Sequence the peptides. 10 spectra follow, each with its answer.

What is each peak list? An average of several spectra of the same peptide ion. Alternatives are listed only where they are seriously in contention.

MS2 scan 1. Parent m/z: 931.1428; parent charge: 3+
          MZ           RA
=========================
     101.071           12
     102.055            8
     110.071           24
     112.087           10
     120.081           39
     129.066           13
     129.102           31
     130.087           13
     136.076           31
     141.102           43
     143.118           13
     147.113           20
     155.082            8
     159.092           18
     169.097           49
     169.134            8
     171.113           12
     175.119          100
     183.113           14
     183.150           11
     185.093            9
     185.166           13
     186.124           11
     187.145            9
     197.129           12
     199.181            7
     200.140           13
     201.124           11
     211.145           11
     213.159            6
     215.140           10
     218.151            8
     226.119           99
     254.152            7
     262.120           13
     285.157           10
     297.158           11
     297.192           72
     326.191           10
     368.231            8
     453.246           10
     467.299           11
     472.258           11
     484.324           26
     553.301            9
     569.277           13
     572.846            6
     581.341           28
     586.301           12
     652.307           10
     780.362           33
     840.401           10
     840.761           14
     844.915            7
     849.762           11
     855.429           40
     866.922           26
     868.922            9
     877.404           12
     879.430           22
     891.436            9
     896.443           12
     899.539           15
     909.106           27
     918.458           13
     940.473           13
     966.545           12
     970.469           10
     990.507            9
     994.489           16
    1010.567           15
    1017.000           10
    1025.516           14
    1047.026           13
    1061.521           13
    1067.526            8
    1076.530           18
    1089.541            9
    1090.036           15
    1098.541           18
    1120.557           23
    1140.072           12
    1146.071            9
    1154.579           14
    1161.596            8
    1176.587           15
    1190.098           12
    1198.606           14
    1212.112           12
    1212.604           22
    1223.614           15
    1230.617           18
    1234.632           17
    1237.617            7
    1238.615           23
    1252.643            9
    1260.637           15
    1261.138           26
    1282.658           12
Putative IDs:
- AGVPAGVFNVVTGSAGAVGNELTSNPLVR with a potassium ion in place of a proton (+37.956 Da); the site is not settled: good
Annotated peaks:
101.07  a(2)
112.09  imm. R-NH3
120.08  imm. F
129.07  b(2)
175.12  y(1)
200.14  a(3)
226.12  internal-PAG
254.15  internal-GVP
285.16  internal-GAVG
453.25  b(6)
467.30  y(4)-NH3
472.26  internal-PAGVF
484.32  y(4)
581.34  y(5)-NH3
586.30  internal-PAGVFN
840.40  y(17)^2
855.43  y(26)^3
899.54  y(8)
940.47  y(19)^2
1047.03  y(21)^2
1120.56  y(22)^2
1161.60  y(23)-NH3^2
1190.10  y(24)-NH3^2
1198.61  y(24)^2
1282.66  y(26)^2

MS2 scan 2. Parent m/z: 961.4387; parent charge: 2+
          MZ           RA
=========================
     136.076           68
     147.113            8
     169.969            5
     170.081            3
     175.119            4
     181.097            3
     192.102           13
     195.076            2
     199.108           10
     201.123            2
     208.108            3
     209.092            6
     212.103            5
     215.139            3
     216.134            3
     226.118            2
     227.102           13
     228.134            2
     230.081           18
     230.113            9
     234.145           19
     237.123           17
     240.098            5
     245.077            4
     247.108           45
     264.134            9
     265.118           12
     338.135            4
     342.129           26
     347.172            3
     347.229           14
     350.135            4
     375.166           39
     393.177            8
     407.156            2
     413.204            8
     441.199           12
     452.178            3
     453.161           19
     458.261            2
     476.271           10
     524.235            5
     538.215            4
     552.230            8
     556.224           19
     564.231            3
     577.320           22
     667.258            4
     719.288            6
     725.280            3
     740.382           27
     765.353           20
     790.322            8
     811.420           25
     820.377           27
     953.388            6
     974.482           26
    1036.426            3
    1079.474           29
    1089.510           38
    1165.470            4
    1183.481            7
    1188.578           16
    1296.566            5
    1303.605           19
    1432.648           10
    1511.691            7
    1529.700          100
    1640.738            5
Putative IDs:
- YTQPEDVDYAYTELSK: firm
Annotated peaks:
136.08  imm. Y
147.11  y(1)
199.11  internal-PE-CO
201.12  internal-LS
209.09  internal-PE-H2O
212.10  internal-TQ-H2O
216.13  y(2)-H2O
226.12  internal-QP
227.10  internal-PE
230.11  internal-TQ
234.15  y(2)
237.12  a(2)
245.08  internal-ED
247.11  b(2)-H2O
265.12  b(2)
342.13  internal-PED
347.23  y(3)
350.14  internal-DYA
375.17  b(3)-H2O
393.18  b(3)
441.20  internal-PEDV
458.26  y(4)-H2O
476.27  y(4)
556.22  internal-PEDVD
577.32  y(5)
719.29  internal-PEDVDY
740.38  y(6)
765.35  y(13)^2
811.42  y(7)
820.38  y(14)-H2O^2
974.48  y(8)
1089.51  y(9)
1165.47  b(10)-NH3
1188.58  y(10)
1303.61  y(11)
1432.65  y(12)
1511.69  y(13)-H2O
1529.70  y(13)
1640.74  y(14)-NH3

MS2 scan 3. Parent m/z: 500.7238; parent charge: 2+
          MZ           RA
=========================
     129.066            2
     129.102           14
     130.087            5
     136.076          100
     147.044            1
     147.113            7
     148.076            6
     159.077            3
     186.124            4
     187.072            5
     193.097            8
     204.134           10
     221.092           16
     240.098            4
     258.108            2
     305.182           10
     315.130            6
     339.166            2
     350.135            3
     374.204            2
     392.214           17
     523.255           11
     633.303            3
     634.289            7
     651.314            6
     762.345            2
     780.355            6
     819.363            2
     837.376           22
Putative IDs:
- YGEQMSTGK: firm
Annotated peaks:
129.10  y(1)-H2O
130.09  y(1)-NH3
136.08  imm. Y
147.11  y(1)
159.08  internal-TG
186.12  y(2)-H2O
187.07  internal-GE
193.10  a(2)
204.13  y(2)
221.09  b(2)
240.10  internal-EQ-H2O
258.11  internal-EQ
305.18  y(3)
315.13  internal-GEQ
350.14  b(3)
374.20  y(4)-H2O
392.21  y(4)
523.26  y(5)
633.30  y(6)-H2O
634.29  y(6)-NH3
651.31  y(6)
762.35  y(7)-H2O
780.36  y(7)
819.36  y(8)-H2O
837.38  y(8)

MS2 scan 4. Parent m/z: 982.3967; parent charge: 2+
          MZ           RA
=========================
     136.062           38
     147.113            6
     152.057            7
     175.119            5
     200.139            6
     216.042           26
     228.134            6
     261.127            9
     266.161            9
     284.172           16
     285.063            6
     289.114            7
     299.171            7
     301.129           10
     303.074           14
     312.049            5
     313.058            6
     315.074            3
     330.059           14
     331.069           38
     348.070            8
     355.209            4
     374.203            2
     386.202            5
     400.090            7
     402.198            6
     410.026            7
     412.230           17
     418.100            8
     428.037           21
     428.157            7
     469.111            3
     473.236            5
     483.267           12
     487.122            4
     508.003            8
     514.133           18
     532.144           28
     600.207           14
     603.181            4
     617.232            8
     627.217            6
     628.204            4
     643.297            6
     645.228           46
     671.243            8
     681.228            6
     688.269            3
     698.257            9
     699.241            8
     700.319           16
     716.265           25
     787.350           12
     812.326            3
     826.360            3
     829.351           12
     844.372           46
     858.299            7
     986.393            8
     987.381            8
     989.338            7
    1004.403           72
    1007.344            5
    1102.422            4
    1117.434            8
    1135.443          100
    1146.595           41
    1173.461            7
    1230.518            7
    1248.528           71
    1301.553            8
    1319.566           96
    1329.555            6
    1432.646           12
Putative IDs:
- Y[Phospho]SSNIALMC[Carbamidomethyl]GSGC[Carbamidomethyl]AGAHK: firm
Annotated peaks:
147.11  y(1)
200.14  internal-NI-CO
216.04  a(1)
228.13  internal-NI
266.16  y(2)-H2O
284.17  y(2)
289.11  internal-SSN
299.17  internal-NIA
303.07  a(2)
313.06  b(2)-H2O
331.07  b(2)
355.21  y(3)
386.20  internal-SNIA
400.09  b(3)-H2O
402.20  internal-SSNI
412.23  y(4)
418.10  b(3)
483.27  y(5)
514.13  b(4)-H2O
532.14  b(4)
617.23  a(5)
627.22  b(5)-H2O
628.20  b(5)-NH3
643.30  y(6)
645.23  b(5)
688.27  a(6)
698.26  b(6)-H2O
699.24  b(6)-NH3
700.32  y(7)
716.27  b(6)
787.35  y(8)
812.33  b(7)-NH3
826.36  y(9)-H2O
829.35  b(7)
844.37  y(9)
986.39  y(10)-H2O
987.38  y(10)-NH3
1004.40  y(10)
1117.43  y(11)-H2O
1135.44  y(11)
1230.52  y(12)-H2O
1248.53  y(12)
1301.55  y(13)-H2O
1319.57  y(13)
1432.65  y(14)

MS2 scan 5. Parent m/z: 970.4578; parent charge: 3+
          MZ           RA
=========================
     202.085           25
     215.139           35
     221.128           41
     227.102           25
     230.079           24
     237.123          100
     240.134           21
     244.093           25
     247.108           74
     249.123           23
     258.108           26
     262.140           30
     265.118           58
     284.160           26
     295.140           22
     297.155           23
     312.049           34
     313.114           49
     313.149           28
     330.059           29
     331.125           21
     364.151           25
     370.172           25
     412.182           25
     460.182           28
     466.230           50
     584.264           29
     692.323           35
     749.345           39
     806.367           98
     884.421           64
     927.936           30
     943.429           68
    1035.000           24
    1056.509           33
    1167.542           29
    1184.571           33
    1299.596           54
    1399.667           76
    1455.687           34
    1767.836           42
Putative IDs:
- YTFDGGTVTLSPSQGVN[Deamidated]QLHGGPEGFDK: firm
Annotated peaks:
215.14  internal-TL
221.13  internal-TF-CO
227.10  internal-PE
230.08  internal-DGG
237.12  a(2)
244.09  internal-N[Deamidated]Q
247.11  b(2)-H2O
249.12  internal-TF
262.14  y(2)
265.12  b(2)
295.14  internal-PSQ-H2O
313.15  internal-PSQ
331.13  internal-DGGT
364.15  internal-TFD
370.17  internal-PSQG
412.18  b(3)
466.23  y(4)
584.26  internal-PSQGVN[Deamidated]
692.32  y(6)
749.35  y(7)
806.37  y(8)
884.42  y(17)^2
927.94  y(18)^2
943.43  y(9)
1035.00  y(20)^2
1056.51  y(10)
1167.54  y(11)-NH3
1184.57  y(11)
1299.60  y(12)
1455.69  y(14)
1767.84  y(17)

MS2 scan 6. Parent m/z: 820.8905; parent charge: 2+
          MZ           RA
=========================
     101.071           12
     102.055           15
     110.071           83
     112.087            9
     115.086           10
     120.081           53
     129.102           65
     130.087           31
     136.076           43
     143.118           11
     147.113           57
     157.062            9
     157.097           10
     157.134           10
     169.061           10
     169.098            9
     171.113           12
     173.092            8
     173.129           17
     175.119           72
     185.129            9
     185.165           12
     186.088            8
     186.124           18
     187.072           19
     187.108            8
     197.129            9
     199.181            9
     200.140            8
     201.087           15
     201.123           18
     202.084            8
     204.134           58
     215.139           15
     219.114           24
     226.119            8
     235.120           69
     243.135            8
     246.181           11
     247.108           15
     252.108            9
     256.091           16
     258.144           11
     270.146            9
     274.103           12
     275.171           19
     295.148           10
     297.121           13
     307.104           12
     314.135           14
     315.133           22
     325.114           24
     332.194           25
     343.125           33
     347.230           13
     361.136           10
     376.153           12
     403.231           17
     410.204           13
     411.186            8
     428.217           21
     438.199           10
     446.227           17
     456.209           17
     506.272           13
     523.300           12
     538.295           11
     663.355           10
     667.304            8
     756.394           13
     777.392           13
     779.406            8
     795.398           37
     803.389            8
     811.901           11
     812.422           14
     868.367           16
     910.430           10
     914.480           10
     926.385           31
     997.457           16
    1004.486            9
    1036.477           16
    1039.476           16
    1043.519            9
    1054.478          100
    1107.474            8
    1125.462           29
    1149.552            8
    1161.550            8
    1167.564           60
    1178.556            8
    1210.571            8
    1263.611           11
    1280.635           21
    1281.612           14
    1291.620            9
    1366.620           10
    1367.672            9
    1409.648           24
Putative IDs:
- EGSSLLGSDAGELAGAGK and a sodium ion in place of a proton (+21.982 Da), position not fixed by the fragments: firm
Annotated peaks:
102.06  a(1)
129.10  y(1)-H2O
130.09  y(1)-NH3
147.11  y(1)
169.06  b(2)-H2O
186.09  internal-GAG
186.12  y(2)-H2O
187.07  b(2)
187.11  y(2)-NH3
204.13  y(2)
256.09  b(3)-H2O
258.14  y(3)-NH3
274.10  b(3)
275.17  y(3)
332.19  y(4)
343.13  b(4)-H2O
361.14  b(4)
403.23  y(5)
456.21  b(5)-H2O
868.37  b(9)
910.43  y(10)
997.46  y(11)
1036.48  y(12)-H2O
1054.48  y(12)
1125.46  b(12)
1149.55  y(13)-H2O
1167.56  y(13)
1263.61  y(14)-NH3
1366.62  b(15)
1367.67  y(15)

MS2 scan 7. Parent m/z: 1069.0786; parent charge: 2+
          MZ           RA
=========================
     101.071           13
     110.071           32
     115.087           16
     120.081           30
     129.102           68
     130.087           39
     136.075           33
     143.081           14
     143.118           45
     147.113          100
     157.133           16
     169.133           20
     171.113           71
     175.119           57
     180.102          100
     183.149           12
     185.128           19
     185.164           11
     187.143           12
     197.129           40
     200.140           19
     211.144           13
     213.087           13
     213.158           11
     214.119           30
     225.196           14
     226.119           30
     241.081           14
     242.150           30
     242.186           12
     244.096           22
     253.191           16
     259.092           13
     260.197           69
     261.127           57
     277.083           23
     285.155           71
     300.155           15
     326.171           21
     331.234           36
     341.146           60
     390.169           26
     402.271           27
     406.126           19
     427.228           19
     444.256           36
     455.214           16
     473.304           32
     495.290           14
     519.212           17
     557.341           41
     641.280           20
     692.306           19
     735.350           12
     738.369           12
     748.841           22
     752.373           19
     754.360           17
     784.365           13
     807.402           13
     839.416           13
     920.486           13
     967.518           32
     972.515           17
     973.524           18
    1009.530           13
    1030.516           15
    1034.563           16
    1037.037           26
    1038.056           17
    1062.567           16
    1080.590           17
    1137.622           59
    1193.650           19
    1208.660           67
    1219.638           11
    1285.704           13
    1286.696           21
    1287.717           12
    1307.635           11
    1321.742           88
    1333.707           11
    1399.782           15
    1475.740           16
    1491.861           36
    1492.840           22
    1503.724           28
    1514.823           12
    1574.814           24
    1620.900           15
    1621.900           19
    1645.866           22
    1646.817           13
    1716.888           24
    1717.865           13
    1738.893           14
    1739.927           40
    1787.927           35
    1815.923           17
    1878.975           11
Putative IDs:
- GLNIPQDISLISVN[Deamidated]DIPTAR: firm
Annotated peaks:
101.07  imm. Q
143.12  a(2)
171.11  b(2)
175.12  y(1)
285.16  b(3)
427.23  y(4)-NH3
444.26  y(4)
495.29  b(5)
557.34  y(5)
920.49  b(9)-H2O
1034.56  b(10)-NH3
1286.70  y(12)
1287.72  y(12)+i
1399.78  y(13)
1514.82  y(14)
1739.93  y(16)

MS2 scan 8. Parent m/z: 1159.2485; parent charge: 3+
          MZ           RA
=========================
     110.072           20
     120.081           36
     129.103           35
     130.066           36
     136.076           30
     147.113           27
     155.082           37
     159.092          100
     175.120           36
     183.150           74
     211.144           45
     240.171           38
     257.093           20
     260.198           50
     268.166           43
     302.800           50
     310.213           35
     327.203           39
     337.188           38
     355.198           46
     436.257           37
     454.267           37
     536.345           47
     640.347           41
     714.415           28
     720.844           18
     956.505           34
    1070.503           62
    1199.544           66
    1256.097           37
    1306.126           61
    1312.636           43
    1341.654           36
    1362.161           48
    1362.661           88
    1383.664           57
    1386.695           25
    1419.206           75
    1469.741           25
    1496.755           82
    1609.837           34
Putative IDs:
- WSGPIVLLTSLDSDMNHILALEMGAC[Carbamidomethyl]DYILK: good
Annotated peaks:
110.07  imm. H
129.10  y(1)-H2O
136.08  imm. Y
147.11  y(1)
159.09  imm. W
260.20  y(2)
268.17  internal-GPI
310.21  internal-PIV
355.20  internal-SGPI
536.35  y(4)
640.35  b(6)
1070.50  y(9)
1199.54  y(10)
1312.64  y(11)
1362.16  y(24)^2
1362.66  y(24)^2+i
1383.66  y(12)
1496.76  y(13)
1609.84  y(14)

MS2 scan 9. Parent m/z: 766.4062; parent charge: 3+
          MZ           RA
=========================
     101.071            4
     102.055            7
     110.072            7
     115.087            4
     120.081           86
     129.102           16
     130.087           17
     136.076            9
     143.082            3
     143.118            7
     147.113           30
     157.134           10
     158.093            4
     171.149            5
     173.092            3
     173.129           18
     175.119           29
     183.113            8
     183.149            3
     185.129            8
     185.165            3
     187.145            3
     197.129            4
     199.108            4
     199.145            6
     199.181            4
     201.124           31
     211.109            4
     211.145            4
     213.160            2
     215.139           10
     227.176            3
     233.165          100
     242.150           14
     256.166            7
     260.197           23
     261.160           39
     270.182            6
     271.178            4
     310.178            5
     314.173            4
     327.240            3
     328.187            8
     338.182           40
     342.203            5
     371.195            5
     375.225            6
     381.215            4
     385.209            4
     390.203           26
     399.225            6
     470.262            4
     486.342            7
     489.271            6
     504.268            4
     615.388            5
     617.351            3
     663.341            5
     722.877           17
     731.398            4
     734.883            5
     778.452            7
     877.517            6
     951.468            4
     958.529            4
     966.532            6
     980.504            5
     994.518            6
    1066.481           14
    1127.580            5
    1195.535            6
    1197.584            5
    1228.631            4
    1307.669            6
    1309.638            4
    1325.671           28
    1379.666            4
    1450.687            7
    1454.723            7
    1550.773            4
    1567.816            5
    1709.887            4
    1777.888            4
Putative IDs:
- FIEVVAALEPTFGGINLEDIK and a sodium ion in place of a proton (+21.982 Da), position not fixed by the fragments: firm
Annotated peaks:
102.06  imm. E
115.09  internal-AA-CO
120.08  imm. F
129.10  y(1)-H2O
130.09  y(1)-NH3
143.08  internal-AA
147.11  y(1)
157.13  internal-AL-CO
171.15  internal-VV-CO
185.13  internal-AL
199.11  internal-PT
199.15  internal-VV
233.17  a(2)
242.15  internal-VAA
256.17  internal-AAL
260.20  y(2)
261.16  b(2)
270.18  internal-VVA
310.18  internal-EVV-H2O
314.17  internal-ALE
328.19  internal-EVV
342.20  internal-IEV
375.23  y(3)
385.21  internal-AALE
390.20  b(3)
399.23  internal-EVVA
489.27  b(4)
663.34  y(12)^2
980.50  y(9)
1127.58  y(10)
1228.63  y(11)
1307.67  y(12)-H2O
1325.67  y(12)
1454.72  y(13)
1550.77  y(14)-NH3
1567.82  y(14)
1709.89  y(16)

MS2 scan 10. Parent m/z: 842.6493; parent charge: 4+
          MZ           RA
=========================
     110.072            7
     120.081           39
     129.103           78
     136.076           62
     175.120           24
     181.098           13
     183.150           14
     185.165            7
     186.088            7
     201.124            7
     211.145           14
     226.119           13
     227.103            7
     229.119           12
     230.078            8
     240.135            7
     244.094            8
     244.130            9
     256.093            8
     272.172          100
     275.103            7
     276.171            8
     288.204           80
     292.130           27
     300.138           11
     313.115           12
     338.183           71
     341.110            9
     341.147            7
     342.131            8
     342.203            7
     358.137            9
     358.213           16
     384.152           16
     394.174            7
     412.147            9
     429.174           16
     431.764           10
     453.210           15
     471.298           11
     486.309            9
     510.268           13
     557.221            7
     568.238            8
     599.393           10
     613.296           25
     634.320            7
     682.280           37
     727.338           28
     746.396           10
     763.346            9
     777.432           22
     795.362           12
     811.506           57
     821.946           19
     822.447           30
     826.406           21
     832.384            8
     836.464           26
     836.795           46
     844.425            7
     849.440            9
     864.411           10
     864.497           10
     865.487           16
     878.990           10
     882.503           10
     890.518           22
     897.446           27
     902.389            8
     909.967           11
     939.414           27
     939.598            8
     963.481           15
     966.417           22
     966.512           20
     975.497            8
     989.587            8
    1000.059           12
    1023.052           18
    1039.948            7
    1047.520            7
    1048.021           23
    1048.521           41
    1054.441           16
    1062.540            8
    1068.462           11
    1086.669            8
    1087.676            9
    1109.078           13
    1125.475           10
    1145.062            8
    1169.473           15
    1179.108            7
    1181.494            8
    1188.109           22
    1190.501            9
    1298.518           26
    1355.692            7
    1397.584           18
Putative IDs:
- YQKPLFIVENGFGAYDKVEDDGSINDDYR: firm
Annotated peaks:
120.08  imm. F
136.08  imm. Y
175.12  y(1)
275.10  b(2)-NH3
292.13  b(2)
338.18  y(2)
342.20  internal-IVE
358.21  internal-PLF
453.21  y(3)
471.30  internal-PLFI
486.31  internal-KPLF
568.24  y(4)
682.28  y(5)
763.35  y(13)^2
777.43  b(6)
795.36  y(6)
890.52  b(7)
902.39  y(15)^2
939.41  y(8)
966.42  y(17)^2
989.59  b(8)
1039.95  y(18)^2
1054.44  y(9)
1068.46  y(19)^2
1125.48  y(20)^2
1169.47  y(10)
1181.49  y(21)-NH3^2
1298.52  y(11)
1397.58  y(12)

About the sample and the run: Sample source (organism): Escherichia coli. Fragmentation used: HCD.